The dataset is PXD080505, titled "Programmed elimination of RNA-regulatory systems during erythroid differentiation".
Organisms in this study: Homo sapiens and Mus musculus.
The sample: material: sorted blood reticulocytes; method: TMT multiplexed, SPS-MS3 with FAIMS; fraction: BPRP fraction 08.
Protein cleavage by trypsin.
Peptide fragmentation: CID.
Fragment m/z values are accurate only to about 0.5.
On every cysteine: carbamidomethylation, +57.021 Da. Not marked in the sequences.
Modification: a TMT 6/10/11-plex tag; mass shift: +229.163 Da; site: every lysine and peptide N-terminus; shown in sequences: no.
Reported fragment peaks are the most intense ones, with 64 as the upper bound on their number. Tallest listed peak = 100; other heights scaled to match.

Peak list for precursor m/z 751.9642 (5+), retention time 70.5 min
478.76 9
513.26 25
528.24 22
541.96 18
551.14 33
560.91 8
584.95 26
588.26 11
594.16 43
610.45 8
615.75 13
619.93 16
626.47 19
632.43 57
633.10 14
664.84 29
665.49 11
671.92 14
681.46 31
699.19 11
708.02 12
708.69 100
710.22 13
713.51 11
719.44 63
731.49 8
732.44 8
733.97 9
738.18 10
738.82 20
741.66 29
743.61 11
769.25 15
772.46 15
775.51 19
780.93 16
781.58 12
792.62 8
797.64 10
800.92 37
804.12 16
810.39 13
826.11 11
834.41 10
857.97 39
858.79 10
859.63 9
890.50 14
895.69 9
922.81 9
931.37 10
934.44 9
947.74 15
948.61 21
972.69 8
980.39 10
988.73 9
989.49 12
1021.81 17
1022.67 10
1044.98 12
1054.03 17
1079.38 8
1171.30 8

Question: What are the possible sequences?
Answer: {"CYHSGGPLHLGEIEDFNGQSCIVCPWHK": "99%"}

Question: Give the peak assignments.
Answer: y2+ 513.26; b14+++ 594.16; b9++ 619.93; b15+++ 632.43; y3-H2O+ or b16+++ 681.46; y9++ 708.69; b17+++ 719.44; y11++ 800.92; b13++ 826.11; b5+ 834.41; y12++ 857.97; b14++ 890.50; b16++ 1021.81; b19++ 1171.30